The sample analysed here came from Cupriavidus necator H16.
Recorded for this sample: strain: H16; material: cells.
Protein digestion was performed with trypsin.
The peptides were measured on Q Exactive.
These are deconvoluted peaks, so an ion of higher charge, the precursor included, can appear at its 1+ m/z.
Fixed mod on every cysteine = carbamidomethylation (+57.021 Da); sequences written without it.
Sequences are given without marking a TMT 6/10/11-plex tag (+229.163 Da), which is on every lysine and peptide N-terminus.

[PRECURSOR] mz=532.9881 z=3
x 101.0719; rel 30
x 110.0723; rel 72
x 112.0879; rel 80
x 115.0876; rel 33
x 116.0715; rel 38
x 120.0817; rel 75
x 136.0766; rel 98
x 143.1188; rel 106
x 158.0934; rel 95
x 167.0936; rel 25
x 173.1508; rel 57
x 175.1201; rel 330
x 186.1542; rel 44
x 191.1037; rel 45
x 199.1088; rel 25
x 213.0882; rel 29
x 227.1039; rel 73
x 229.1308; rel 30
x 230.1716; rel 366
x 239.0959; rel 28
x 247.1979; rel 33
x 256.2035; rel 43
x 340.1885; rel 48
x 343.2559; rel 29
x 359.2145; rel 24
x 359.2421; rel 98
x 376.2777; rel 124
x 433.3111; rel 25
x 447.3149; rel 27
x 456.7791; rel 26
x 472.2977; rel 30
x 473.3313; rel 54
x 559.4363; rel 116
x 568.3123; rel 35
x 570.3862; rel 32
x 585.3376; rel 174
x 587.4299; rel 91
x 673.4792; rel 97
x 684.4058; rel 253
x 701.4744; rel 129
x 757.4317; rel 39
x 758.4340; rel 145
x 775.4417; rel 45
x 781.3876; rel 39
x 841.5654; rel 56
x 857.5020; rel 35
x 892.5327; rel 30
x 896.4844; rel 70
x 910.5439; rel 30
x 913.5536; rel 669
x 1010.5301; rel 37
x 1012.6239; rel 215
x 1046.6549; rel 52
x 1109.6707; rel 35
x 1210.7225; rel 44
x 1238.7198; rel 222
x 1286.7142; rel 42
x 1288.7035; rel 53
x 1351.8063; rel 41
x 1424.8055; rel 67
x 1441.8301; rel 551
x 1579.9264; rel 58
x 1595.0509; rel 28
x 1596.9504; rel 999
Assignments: {"parent": 1596.9504, "b(4)": 913.5536, "cleaved tag": 230.1716, "y(1)": 175.1201, "y(6)": 684.4058, "b(7)": 1238.7198, "b(5)": 1012.6239, "y(5)": 585.3376, "b(2)": 701.4744, "a(1)": 559.4363, "y(3)": 359.2421, "a(2)": 673.4792, "y(1)-NH3": 158.0934, "b(1)": 587.4299, "immonium R-NH3": 112.0879, "int. PE": 227.1039, "y(8)": 896.4844, "int. PEL": 340.1885, "a(7)": 1210.7225, "b(8)": 1351.8063, "y(9)": 1010.5301, "b(6)": 1109.6707, "y(5)-NH3": 568.3123, "y(2)-NH3": 229.1308, "int. PD": 213.0882, "int. PE-CO": 199.1088}
Call: KNPDVPELAR
Estimated confidence: confident, 99%
Elemental formula: C65[13C]8H123N17[15N]2O20 | Theoretical neutral mass: 1595.9401 Da | Mass error: +1.5 ppm | Share of listed intensity explained: 65% | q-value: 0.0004 | Protein match: Argininosuccinate lyase (argH, Q0K7M0) | Protein's organism: Cupriavidus necator | Precursor neutral mass: 1595.942 Da